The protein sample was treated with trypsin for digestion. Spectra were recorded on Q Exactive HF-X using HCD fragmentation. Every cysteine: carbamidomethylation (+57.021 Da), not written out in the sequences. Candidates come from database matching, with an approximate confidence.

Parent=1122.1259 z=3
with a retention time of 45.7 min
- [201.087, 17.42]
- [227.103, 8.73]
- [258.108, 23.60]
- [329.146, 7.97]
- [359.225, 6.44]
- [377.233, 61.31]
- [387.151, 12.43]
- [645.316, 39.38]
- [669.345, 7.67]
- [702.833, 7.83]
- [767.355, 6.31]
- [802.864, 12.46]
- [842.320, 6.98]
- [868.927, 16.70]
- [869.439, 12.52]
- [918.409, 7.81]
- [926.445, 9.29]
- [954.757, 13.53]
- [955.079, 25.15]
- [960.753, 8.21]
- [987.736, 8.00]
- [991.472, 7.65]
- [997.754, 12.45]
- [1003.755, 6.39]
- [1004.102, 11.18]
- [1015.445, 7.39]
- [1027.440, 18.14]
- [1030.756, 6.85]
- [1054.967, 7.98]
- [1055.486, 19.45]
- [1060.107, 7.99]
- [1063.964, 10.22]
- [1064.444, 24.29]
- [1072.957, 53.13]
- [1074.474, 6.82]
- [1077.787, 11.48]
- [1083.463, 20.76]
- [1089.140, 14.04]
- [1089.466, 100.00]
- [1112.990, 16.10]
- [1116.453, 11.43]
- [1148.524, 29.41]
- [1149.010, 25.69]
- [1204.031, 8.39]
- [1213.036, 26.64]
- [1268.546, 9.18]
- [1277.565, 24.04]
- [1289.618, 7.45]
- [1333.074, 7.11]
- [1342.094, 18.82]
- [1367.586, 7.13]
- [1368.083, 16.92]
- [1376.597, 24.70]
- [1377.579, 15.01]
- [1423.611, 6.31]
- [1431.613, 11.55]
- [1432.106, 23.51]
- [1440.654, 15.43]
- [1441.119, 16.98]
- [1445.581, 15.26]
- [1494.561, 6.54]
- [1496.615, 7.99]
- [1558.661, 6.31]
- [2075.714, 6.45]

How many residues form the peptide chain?
Residues: 28.

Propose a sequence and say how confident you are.
1. GEAEQS(ph)EEEADEEDK(+4)AEDAR(+6)EEEYEPEK(+4) - 99%

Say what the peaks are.
1089.466 is precursor-H3PO4+++, 377.233 is y3, 645.316 is y10++, 1148.524 is y19++, 1213.036 is y20++, 1376.597 is y23-H3PO4++, 1277.565 is y21++, 258.108 is b3, 1055.486 is y17++, 1342.094 is y22++, 201.087 is internal-EA, 868.927 is y14++, 1112.990 is y18++, 1445.581 is b25-H3PO4++, 802.864 is y13++, 387.151 is b4, 1116.453 is precursor-NH3+++, 926.445 is y15++, 1268.546 is y21-H2O++, 227.103 is internal-EP, 1204.031 is y20-H2O++, 1060.107 is y26+++, 329.146 is internal-AEQ, 702.833 is y11++, 669.345 is y5, 1289.618 is y10, 1333.074 is y22-H2O++, 842.320 is b8-H3PO4, 1494.561 is b25++, 2075.714 is b18, 359.225 is y3-H2O, 767.355 is y12++